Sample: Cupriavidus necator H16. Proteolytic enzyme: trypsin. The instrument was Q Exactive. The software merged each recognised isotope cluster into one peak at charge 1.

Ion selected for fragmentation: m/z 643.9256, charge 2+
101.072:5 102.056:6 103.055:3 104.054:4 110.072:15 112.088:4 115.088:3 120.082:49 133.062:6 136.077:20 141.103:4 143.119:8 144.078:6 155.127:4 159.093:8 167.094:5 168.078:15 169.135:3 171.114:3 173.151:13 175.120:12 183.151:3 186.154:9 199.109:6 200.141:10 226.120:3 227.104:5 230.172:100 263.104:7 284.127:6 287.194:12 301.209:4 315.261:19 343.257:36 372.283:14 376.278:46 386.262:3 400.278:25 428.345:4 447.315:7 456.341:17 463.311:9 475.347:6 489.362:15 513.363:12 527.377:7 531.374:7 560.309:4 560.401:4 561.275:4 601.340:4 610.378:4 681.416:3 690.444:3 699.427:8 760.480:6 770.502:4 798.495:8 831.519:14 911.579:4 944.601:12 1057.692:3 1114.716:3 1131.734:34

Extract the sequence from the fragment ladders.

The neutral mass calculated from the precursor m/z 643.9256 and charge 2+ is 1285.837 Da.

y ions: C-terminus first, starting mass water plus a proton (19.018):
y1 376.278: +357.260 = K(+229.16)
y2 489.362: +113.084 = L/I
y? 760.480: +271.118 = perhaps D + R (order unknown)
y? 831.519: +71.039 = A
y? 944.601: +113.082 = L/I
Last y ion to whole peptide (MH+): 342.24 = L/I with the terminal +229.16

From a start of one proton (1.007), the b ions read from the N-terminal end:
b1 343.257: +342.250 = L/I with the terminal +229.16
b2 456.341: +113.084 = L/I
b3 527.377: +71.036 = A
b5 699.427: +172.050 = perhaps D + G (order unknown)
b6 798.495: +99.068 = V
b7 911.579: +113.084 = L/I
Beyond the last b ion, up to the whole peptide (MH+, less water): 357.25 = K(+229.16)

Together the steps give (+229.16)-LLA(172.050 Da)VLK(+229.16), with each open stretch written as its mass. Read L as L or I.

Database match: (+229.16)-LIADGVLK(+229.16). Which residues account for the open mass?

- DG: calculated 172.048, observed 172.050
The peptide's calculated mass is 1285.838 Da.

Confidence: very strong, 99%
Matched peaks: y1+ (376.278); y2+ (489.362); y5+ (760.480); y6+ (831.519); y7+ (944.601); b1+ (343.257); b2+ (456.341); b3+ (527.377); b5+ (699.427); b6+ (798.495); b7+ (911.579); b5-H2O+ (681.416); a1+ (315.261); a2+ (428.345); a6+ (770.502); tag ion (230.172)